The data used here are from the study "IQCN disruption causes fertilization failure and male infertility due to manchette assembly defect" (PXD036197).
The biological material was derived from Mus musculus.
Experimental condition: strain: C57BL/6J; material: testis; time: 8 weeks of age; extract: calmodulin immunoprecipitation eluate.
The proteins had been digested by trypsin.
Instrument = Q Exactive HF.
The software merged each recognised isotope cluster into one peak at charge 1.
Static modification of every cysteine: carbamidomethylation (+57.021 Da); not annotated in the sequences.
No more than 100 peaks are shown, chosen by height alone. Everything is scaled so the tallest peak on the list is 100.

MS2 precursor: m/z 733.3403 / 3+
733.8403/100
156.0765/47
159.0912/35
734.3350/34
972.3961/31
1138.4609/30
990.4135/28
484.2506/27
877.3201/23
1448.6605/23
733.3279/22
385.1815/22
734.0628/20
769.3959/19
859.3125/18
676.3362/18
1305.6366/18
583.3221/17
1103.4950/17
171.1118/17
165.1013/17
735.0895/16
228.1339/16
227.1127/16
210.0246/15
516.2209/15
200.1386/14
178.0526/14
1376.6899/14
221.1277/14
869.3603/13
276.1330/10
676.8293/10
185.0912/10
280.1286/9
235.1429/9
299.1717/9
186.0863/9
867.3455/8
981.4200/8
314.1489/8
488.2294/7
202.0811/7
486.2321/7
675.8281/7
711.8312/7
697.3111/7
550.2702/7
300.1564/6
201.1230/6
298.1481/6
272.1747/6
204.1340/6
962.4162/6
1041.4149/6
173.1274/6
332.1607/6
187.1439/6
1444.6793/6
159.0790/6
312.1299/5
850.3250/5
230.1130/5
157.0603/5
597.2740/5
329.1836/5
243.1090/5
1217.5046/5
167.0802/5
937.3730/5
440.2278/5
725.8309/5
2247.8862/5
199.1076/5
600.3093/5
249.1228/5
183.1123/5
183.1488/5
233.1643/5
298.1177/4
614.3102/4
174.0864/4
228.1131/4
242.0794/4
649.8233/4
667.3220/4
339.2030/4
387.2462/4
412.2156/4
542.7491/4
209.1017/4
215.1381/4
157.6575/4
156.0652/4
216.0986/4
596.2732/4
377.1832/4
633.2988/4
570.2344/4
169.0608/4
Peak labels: 204.1340 = y2; 596.2732 = y5; 697.3111 = y6; 869.3603 = y8; 1041.4149 = y10; 1138.4609 = y11; 171.1118 = b2; 300.1564 = b3; 486.2321 = b4; 159.0912 = imm. W
Peptide matches:
- GLEWIGQIYPGDGDTNYN[Deamidated]GK (80%)
- GLEWIGQIYPGDGDTN[Deamidated]YNGK (5%)
The fragments leave the site open.
Precursor neutral mass: 2196.999 Da